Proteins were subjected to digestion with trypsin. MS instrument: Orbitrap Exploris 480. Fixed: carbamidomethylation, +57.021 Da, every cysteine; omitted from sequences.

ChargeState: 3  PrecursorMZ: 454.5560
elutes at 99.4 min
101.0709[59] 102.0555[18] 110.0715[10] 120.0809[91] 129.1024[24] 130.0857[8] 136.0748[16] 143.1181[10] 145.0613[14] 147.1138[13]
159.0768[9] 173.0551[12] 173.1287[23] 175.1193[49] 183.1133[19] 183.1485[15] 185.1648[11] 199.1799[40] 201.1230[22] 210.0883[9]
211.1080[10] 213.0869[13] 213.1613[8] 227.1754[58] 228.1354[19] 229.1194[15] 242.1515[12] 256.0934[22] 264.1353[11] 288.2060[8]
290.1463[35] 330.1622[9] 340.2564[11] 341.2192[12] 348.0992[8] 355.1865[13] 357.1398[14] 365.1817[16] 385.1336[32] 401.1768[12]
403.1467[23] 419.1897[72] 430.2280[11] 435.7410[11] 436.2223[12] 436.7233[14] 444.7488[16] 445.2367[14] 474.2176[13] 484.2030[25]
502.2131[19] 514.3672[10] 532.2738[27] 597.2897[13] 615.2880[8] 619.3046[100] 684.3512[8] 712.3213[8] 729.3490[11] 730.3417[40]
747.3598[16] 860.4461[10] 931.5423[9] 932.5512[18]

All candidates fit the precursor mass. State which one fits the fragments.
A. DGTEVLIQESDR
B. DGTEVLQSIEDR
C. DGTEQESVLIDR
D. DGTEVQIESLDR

B
The b and y ions that match come to 8 for A, 10 for B, 4 for C and 7 for D.

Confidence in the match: secure
Peak identities:
101.0709 → Q immonium
102.0555 → E immonium
145.0613 → a2
159.0768 → int. GT
173.0551 → b2
173.1287 → int. SI-28
175.1193 → y1
183.1133 → int. SI-18
185.1648 → int. VL-28
201.1230 → int. SI
211.1080 → int. EV-18
213.1613 → int. VL
229.1194 → int. EV
242.1515 → int. LQ
256.0934 → b3-18
290.1463 → y2
341.2192 → int. VLQ
365.1817 → y6-18^2
385.1336 → b4-18
401.1768 → y3-18
403.1467 → b4
419.1897 → y3
474.2176 → a5
484.2030 → b5-18
502.2131 → b5
532.2738 → y4
597.2897 → b6-18
619.3046 → y5
729.3490 → y6-18
730.3417 → y6-17
747.3598 → y6
860.4461 → y7